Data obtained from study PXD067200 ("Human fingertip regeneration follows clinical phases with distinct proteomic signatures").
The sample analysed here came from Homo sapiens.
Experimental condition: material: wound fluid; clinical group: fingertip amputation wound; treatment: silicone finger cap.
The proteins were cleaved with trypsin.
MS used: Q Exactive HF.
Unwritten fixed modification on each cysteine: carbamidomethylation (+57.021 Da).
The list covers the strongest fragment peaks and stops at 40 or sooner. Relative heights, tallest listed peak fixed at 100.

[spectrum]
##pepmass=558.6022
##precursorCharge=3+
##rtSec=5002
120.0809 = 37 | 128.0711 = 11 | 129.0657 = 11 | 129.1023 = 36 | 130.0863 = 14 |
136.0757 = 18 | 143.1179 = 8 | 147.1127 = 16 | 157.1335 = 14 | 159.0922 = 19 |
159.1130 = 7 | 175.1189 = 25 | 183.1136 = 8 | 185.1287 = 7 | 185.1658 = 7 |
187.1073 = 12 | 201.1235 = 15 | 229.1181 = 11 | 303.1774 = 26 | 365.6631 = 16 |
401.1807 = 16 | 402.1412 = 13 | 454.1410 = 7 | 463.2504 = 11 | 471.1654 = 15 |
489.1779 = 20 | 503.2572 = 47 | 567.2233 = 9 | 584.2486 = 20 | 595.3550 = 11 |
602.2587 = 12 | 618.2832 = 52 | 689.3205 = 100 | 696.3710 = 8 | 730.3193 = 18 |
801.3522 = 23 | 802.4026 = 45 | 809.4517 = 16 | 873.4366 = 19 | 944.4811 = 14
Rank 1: (+42.01)-QCASLQAAIADAEQR
Conf.: good
Other contenders: none
Mods: acetylation on the N-terminus; Intensity explained: 62%; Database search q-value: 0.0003; Taxon: Homo sapiens
Ions assigned:
- y1, 175.1189
- y2, 303.1774
- y4, 503.2572
- y5, 618.2832
- y6, 689.3205
- y7, 802.4026
- y8, 873.4366
- y9, 944.4811
- b3, 402.1412
- b4, 489.1779
- b5, 602.2587
- b6, 730.3193
- b7, 801.3522
- b4-H2O, 471.1654
- b5-H2O, 584.2486
- internal AI-CO, 157.1335
- internal SL-H2O, 183.1136
- internal AI, 185.1287
- internal SL, 201.1235